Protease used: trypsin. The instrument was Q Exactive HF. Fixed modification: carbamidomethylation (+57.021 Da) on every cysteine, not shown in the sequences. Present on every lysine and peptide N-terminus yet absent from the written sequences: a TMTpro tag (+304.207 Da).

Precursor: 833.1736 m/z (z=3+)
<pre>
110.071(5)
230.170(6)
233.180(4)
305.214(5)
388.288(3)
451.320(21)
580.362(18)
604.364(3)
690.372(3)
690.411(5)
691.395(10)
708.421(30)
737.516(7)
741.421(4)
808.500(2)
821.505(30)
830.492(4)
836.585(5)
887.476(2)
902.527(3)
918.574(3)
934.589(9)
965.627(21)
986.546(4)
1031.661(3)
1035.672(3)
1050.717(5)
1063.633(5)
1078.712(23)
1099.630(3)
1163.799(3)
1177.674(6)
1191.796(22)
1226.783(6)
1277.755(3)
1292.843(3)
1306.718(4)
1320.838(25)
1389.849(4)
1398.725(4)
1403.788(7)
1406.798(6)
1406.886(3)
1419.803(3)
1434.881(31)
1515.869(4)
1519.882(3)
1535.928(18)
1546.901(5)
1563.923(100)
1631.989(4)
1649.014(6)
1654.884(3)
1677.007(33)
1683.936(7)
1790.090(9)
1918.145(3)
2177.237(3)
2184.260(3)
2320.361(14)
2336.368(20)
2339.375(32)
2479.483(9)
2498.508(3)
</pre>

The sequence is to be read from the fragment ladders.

Charge 3+ and m/z 833.1736 put the neutral mass of the precursor at 2496.499 Da.

y ladder, read from the C-terminal end, beginning with water plus a proton (19.018):
y1 451.320: +432.302 = K(+304.21)
y2 580.362: +129.042 = E
y3 708.421: +128.059 = Q
y4 821.505: +113.084 = L/I
y5 934.589: +113.084 = L/I
y6 1063.633: +129.044 = E
y7 1177.674: +114.041 = N
y8 1306.718: +129.044 = E
y9 1419.803: +113.085 = L/I
The whole peptide (MH+) lies 1077.70 above the last y ion, matching a stretch of undetermined residues

In the b series, reading runs from the N-terminus and begins at a proton (1.007):
b1 737.516: +736.509 = K(+304.21) with the terminal +304.21
b2 836.585: +99.069 = V
b3 965.627: +129.042 = E
b4 1078.712: +113.085 = L/I
b5 1191.796: +113.084 = L/I
b6 1320.838: +129.042 = E
b7 1434.881: +114.043 = N
b8 1563.923: +129.042 = E
b9 1677.007: +113.084 = L/I
b10 1790.090: +113.083 = L/I
b11 1918.145: +128.055 = Q
From: last b ion; to: whole peptide (MH+ - H2O); difference: 561.35 = a mass that would fit E + K(+304.21)

Record: peptide KVEILENEIIQEK, matched; mass 2496.498 Da, calculated. The steps do not tell L from I, so the letters chosen there are not shown by the ladders.

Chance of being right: 99%
Peak labels: 305.214 intact tag, 451.320 y1, 580.362 y2, 690.411 y3-18, 691.395 y3-17, 708.421 y3, 737.516 b1, 821.505 y4, 830.492 b9-17(2+), 836.585 b2, 934.589 y5, 965.627 b3, 1050.717 a4, 1063.633 y6, 1078.712 b4, 1163.799 a5, 1177.674 y7, 1191.796 b5, 1292.843 a6, 1306.718 y8, 1320.838 b6, 1406.886 a7, 1419.803 y9, 1434.881 b7, 1515.869 y10-17, 1535.928 a8, 1546.901 b8-17, 1563.923 b8, 1649.014 a9, 1677.007 b9, 1790.090 b10, 1918.145 b11